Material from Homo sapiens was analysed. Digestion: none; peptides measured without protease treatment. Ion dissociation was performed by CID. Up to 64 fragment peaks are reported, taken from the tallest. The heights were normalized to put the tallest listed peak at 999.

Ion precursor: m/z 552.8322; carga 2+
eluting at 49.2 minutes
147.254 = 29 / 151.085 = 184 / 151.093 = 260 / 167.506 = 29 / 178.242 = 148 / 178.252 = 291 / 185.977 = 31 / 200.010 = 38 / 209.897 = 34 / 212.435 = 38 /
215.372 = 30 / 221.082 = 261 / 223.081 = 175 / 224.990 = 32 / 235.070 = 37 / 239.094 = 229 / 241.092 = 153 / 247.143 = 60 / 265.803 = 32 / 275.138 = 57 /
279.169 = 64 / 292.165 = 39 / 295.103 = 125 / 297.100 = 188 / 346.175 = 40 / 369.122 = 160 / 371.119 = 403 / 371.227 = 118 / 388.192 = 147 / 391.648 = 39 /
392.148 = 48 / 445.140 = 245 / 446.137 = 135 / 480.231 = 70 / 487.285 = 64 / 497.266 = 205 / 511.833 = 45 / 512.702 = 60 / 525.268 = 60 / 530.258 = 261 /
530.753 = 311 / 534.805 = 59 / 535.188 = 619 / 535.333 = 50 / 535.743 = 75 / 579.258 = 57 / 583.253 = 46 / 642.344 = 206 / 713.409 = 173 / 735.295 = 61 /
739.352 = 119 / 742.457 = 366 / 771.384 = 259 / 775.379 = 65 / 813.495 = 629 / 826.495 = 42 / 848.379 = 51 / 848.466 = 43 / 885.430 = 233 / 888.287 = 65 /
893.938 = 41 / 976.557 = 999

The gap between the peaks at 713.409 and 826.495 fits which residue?
A difference of 113.086 is observed; it matches leucine or isoleucine (L/I), residue mass 113.084.

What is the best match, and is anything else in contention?
KYAPRPIFI
Confidence: almost certain

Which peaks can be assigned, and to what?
{"976.557": "y8", "813.495": "y7", "742.457": "y6", "713.409": "b6", "487.285": "b8^2", "279.169": "y2", "275.138": "b2-NH3", "826.495": "b7", "346.175": "b3-NH3", "292.165": "b2"}

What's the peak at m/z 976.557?
At m/z 976.557: y8, corresponding to the last 8 residues (YAPRPIFI), charge 1+.

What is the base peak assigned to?
It is y8 at m/z 976.557: the last 8 residues (YAPRPIFI), charge 1+.